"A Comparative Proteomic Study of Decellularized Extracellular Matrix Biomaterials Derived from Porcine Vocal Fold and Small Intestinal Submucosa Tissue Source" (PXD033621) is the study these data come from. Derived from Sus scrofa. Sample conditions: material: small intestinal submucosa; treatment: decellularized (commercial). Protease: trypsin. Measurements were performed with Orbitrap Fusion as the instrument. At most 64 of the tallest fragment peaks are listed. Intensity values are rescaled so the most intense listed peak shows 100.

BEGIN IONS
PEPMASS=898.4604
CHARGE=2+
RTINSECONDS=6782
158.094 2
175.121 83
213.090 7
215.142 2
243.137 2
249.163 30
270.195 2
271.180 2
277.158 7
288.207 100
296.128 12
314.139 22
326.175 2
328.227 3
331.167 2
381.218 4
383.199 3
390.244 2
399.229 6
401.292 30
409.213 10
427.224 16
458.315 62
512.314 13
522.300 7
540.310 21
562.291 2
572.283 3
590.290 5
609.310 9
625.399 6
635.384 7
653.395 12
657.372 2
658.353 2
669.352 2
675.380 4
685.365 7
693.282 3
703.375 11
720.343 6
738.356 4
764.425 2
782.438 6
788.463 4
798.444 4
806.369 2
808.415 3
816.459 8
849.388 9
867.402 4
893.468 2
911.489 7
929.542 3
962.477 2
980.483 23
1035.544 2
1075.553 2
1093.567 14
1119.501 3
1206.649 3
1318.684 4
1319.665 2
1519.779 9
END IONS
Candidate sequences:
1. YLPDTLLLEEC[Trioxidation]GLLR, 90%
Mods: trioxidation on C11; Precursor mass error: -0.6 ppm; Bond coverage: 11 of 14; Measured neutral mass: 1794.906 Da
Assigned peaks: 175.121 -> y1; 288.207 -> y2; 401.292 -> y3; 458.315 -> y4; 609.310 -> y5; 738.356 -> y6; 867.402 -> y7; 980.483 -> y8; 1093.567 -> y9; 1206.649 -> y10; 1519.779 -> y13; 277.158 -> b2; 590.290 -> b5; 703.375 -> b6; 816.459 -> b7; 929.542 -> b8; 158.094 -> y1-17; 270.195 -> y2-18; 271.180 -> y2-17; 720.343 -> y6-18; 849.388 -> y7-18; 962.477 -> y8-18; 1075.553 -> y9-18; 572.283 -> b5-18; 685.365 -> b6-18; 798.444 -> b7-18; 249.163 -> a2; 562.291 -> a5; 675.380 -> a6; 788.463 -> a7; 213.090 -> internal PD; 215.142 -> internal TL; 243.137 -> internal LE; 296.128 -> internal PDT-18; 314.139 -> internal PDT; 326.175 -> internal LPD; 328.227 -> internal TLL; 427.224 -> internal LPDT; 540.310 -> internal PDTLL; 653.395 -> internal PDTLLL